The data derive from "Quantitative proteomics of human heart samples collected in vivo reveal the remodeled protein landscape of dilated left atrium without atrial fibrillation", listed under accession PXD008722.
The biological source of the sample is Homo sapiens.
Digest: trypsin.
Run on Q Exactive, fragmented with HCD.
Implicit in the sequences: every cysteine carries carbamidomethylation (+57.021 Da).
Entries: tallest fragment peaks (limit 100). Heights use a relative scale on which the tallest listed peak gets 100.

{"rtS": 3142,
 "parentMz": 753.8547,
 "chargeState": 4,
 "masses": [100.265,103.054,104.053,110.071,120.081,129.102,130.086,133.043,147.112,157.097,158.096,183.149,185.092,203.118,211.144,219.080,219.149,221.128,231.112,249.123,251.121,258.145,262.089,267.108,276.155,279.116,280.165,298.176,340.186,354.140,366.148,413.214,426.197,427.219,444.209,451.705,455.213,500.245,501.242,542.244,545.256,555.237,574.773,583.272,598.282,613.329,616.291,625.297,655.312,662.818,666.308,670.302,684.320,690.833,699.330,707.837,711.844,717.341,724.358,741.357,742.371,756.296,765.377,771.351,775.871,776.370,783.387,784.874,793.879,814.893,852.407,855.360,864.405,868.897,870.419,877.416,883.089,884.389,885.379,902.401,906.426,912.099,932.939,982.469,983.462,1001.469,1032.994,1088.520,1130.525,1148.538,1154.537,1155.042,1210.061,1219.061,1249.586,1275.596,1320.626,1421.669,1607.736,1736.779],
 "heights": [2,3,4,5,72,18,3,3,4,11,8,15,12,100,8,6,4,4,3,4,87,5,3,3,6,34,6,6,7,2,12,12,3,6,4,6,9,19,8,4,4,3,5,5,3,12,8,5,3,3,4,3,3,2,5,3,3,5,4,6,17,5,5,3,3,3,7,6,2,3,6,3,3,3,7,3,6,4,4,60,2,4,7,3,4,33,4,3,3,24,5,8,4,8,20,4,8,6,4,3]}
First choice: FMSPLEDQTVKEGETATFVCELSHEK
Confidence: 0.99
Other candidates: -
Modified residues: only the fixed ones | Formula: C130H202N32O46S2 | Calculated mass: 3011.3892 Da | Error: +0.2 ppm | Backbone bonds with an ion: 22 of 25 | Protein's organism: Homo sapiens | Order not fixed by the main ion series: F1-M2, D7-Q8, G13-E14
Peak labels: 104.053 imm M, 110.071 imm H, 120.081 imm F, 129.102 y1-H2O, 130.086 y1-NH3, 133.043 imm C(cam), 147.112 y1, 157.097 internal SP-CO, 183.149 internal PL-CO, 185.092 internal SP, 211.144 internal PL, 219.080 internal MS, 221.128 internal TF-CO, 231.112 internal TF-H2O, 249.123 internal TF, 251.121 a2, 258.145 y2-H2O, 267.108 internal HE, 276.155 y2, 279.116 b2, 280.165 internal SPL-H2O, 298.176 internal SPL, 340.186 internal PLE, 354.140 internal SHE, 366.148 b3, 413.214 y3, 427.219 internal SPLE, 444.209 internal DQTV, 451.705 y7^2, 455.213 internal PLED, 500.245 y4, 501.242 y8^2, 574.773 y9^2, 583.272 internal PLEDQ, 613.329 y5, 616.291 y10-H2O^2, 625.297 y10^2, 655.312 y17^3, 684.320 internal PLEDQT, 724.358 y6-H2O, 742.371 y6, 868.897 y15^2, 883.089 y23^3, 884.389 y7-H2O, 885.379 y7-NH3, 902.401 y7, 912.099 y24^3, 932.939 b17^2, 982.469 y17^2, 983.462 y8-H2O, 1001.469 y8, 1032.994 y18^2, 1088.520 y19-NH3^2, 1130.525 b10-H2O, 1148.538 b10, 1154.537 y20^2, 1155.042 y20^2 iso1, 1210.061 y21-H2O^2, 1219.061 y21^2, 1249.586 y10, 1275.596 y22^2, 1320.626 y11, 1421.669 y12, 1607.736 y14, 1736.779 y15